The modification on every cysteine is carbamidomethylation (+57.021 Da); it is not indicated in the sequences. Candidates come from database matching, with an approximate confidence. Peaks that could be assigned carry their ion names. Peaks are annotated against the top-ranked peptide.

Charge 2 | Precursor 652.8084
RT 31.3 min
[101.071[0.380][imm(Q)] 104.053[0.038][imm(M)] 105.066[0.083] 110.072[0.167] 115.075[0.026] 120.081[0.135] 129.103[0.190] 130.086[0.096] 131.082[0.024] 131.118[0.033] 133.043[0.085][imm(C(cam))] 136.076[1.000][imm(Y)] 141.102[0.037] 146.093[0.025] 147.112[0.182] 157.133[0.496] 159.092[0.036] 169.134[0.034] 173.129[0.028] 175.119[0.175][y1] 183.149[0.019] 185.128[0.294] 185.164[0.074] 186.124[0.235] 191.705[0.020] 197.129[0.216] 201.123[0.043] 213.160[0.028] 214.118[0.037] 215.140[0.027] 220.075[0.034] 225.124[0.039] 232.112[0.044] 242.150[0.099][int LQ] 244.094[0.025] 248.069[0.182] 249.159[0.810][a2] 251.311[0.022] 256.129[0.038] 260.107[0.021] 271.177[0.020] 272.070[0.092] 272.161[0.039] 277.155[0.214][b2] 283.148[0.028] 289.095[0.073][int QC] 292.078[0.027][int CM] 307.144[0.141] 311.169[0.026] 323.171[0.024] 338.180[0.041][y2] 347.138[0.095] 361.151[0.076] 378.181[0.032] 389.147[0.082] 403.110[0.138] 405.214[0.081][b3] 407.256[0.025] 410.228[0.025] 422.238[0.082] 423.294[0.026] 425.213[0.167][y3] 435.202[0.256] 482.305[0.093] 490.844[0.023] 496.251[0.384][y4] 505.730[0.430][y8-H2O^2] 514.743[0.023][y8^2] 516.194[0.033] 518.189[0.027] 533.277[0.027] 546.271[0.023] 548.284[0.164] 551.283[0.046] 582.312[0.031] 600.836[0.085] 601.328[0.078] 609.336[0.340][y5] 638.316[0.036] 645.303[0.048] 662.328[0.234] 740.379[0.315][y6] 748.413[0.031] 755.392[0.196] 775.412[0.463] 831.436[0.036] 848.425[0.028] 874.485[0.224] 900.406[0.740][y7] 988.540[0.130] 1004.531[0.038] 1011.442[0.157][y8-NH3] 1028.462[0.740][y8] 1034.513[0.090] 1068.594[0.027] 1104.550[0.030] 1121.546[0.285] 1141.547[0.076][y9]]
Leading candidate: YLQCMLASYR (confidence 99%)
Formula: C57H89N15O16S2 | Monoisotopic mass: 1303.6053 Da | Error: -2.3 ppm | Cleavages seen: 9 of 9 | Protein match: Stalled ribosome sensor GCN1 (GCN1, Q92616) | Species: Homo sapiens | Observed mass: 1303.602 Da | Order taken from the database: none
Apparently also in the isolation window: ALSCVLNIGACK, charge 2, m/z 653.34; its peaks: 147.11 y1; 185.13 b2; 272.16 b3; 307.14 y2; 378.18 y3; 435.20 y4; 548.28 y5; 662.33 y6; 775.41 y7; 874.49 y8; 1034.51 y9; 1121.55 y10

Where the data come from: Organism: Homo sapiens. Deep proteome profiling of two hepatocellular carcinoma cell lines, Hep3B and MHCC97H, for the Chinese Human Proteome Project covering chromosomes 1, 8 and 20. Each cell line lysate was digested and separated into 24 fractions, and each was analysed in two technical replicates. Recorded for this sample: run type: fraction series; strain: Hep3B; material: cells; health: hepatocellular carcinoma; method: Q Exactive, data-dependent LC-MS/MS; fraction: fraction 16. Fragmented by HCD.